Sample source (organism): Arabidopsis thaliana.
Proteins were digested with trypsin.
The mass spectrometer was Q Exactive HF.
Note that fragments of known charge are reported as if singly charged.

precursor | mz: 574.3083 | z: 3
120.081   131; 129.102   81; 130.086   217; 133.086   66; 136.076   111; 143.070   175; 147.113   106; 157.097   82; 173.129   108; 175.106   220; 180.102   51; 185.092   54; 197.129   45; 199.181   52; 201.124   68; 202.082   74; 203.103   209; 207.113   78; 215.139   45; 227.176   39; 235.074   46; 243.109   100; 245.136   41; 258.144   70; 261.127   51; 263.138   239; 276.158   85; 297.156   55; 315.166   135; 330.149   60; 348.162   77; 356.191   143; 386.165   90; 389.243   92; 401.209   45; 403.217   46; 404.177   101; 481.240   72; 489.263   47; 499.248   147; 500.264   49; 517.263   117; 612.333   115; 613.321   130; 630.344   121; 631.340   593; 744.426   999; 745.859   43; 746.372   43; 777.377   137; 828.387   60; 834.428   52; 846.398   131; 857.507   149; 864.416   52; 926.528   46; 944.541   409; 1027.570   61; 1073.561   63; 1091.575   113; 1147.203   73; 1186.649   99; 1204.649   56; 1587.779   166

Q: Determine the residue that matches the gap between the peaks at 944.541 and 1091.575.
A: The interval measures 147.034 and matches methionine (M) with oxidation, residue mass 147.035.

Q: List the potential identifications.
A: TTNSILM[+15.9949]SLINQLEK (near certain)

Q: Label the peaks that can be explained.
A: 129.102 (y1-H2O), 130.086 (y1-NH3), 147.113 (y1), 173.129 (int SI-CO), 175.106 (a2), 185.092 (b2-H2O), 199.181 (int IL-CO), 201.124 (int SI), 202.082 (int NS), 203.103 (b2), 227.176 (int IL), 235.074 (int M[+15.9949]S), 243.109 (int NQ), 258.144 (y2-H2O), 261.127 (int LM[+15.9949]), 276.158 (y2), 297.156 (int NSI-H2O), 315.166 (int NSI), 356.191 (int INQ), 386.165 (b4-H2O), 389.243 (y3), 404.177 (b4), 489.263 (a5), 499.248 (b5-H2O), 500.264 (y4-NH3), 517.263 (b5), 612.333 (b6-H2O), 613.321 (b6-NH3), 630.344 (b6), 631.340 (y5), 744.426 (y6), 777.377 (b7), 846.398 (b8-H2O), 857.507 (y7), 864.416 (b8), 926.528 (y8-H2O), 944.541 (y8), 1073.561 (b10-NH3), 1091.575 (y9), 1186.649 (y10-H2O), 1204.649 (y10)

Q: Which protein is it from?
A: Protein HOMOLOG OF MAMMALIAN LYST-INTERACTING PROTEIN 5 (LIP5, Q9SZ15), residues 51 to 65 (other genes whose proteins hold it: 2).